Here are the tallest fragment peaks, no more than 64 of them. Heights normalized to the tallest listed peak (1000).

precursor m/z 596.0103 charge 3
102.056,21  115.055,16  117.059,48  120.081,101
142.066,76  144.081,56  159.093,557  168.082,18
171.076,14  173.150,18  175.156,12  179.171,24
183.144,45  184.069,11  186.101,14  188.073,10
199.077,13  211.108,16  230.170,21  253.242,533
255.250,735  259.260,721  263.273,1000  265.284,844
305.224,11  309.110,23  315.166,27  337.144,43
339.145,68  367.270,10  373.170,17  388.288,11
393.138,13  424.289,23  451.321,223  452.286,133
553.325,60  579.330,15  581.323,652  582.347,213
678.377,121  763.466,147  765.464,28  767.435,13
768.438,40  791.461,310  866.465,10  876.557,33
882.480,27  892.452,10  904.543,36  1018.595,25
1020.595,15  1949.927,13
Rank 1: (+304.21)-FEPLLNWMK(+304.21)
P(correct): 99%
Molecular formula: C73[13C]14H134N14[15N]4O19S
Precursor mass error: -3.0 ppm
Backbone bonds with an ion: 7 of 8
Taxon: Cricetulus griseus
Measured neutral mass: 1785.009 Da
Fragment annotation: imm E 102.056, imm F 120.081, imm W 159.093, a1 424.289, y1 451.321, b1 452.286, a2 553.325, b2 581.323, b3 678.377, a4 763.466, y3 768.438, b4 791.461, y4 882.480, b5 904.543, b6 1018.595

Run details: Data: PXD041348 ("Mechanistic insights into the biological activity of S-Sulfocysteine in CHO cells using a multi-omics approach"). Origin (species): Cricetulus griseus. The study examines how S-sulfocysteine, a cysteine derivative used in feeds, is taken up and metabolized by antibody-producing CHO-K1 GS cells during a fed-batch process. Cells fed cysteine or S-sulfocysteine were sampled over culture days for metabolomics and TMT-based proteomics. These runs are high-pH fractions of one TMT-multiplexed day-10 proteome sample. Protease used: trypsin. Instrument: timsTOF Pro.